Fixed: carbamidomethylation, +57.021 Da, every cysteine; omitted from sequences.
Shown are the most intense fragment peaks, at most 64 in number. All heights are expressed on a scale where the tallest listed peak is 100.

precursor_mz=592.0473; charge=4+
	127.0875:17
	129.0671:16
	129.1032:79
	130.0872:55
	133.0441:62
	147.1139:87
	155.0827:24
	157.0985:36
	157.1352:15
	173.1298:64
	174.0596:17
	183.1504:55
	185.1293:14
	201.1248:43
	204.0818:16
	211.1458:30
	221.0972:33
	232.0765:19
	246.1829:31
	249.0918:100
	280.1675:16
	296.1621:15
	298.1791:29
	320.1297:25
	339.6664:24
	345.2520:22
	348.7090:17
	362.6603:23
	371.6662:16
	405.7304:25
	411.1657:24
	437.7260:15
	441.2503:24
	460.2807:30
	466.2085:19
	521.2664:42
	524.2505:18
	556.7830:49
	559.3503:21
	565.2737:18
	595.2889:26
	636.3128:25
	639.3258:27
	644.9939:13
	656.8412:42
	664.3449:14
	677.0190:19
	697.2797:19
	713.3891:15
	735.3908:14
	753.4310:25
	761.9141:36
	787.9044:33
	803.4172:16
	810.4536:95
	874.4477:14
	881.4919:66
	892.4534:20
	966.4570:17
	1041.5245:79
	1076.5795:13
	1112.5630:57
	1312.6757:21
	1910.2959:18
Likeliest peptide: M[Oxidation]TALGDHTPLSLACAGGHVDVVK, probability 99%
Modifications: oxidation on M1; Chemical formula: C100H165N29O33S2; Theoretical neutral mass: 2364.1566 Da; Precursor error: +1.5 ppm; Bonds covered: 18 of 22; Protein: Ankyrin repeat domain-containing protein 17 isoform X1 (LOC113496677, A0A7E5VUF2); Organism: Trichoplusia ni; Neutral mass: 2364.160 Da; Order taken from the database: M1-T2, G5-H7, S11-L12
Fragment annotation:
  129.0671 internal-AG
  129.1032 y1-H2O+
  130.0872 y1-NH3+
  133.0441 immonium C(cam)
  147.1139 y1+
  157.1352 internal-AL-CO
  173.1298 y3++
  183.1504 internal-PL-CO
  185.1293 internal-AL
  201.1248 internal-LS
  204.0818 internal-AC-CO
  211.1458 internal-PL
  221.0972 a2+
  232.0765 internal-AC
  246.1829 y2+
  249.0918 b2+
  280.1675 internal-PLS-H2O
  298.1791 internal-PLS
  320.1297 b3+
  345.2520 y3+
  348.7090 y6++
  362.6603 b7-H2O++
  371.6662 b7++
  405.7304 y8++
  411.1657 internal-GDHT
  441.2503 y9++
  460.2807 y4+
  521.2664 y10++
  556.7830 y11++
  559.3503 y5+
  644.9939 y19+++
  656.8412 y13++
  713.3891 y14++
  753.4310 y7+
  761.9141 y15++
  810.4536 y8+
  881.4919 y9+
  1041.5245 y10+
  1112.5630 y11+
  1312.6757 y13+

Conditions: Sample origin: Trichoplusia ni. The sample: strain: High Five cells; material: purified recombinant human UBR4/KCMF1/CALM1 complex with copurified insect proteins; extract: HisTrap affinity and size-exclusion purification. Proteolysis: trypsin. These are HCD spectra acquired on Orbitrap Exploris 480.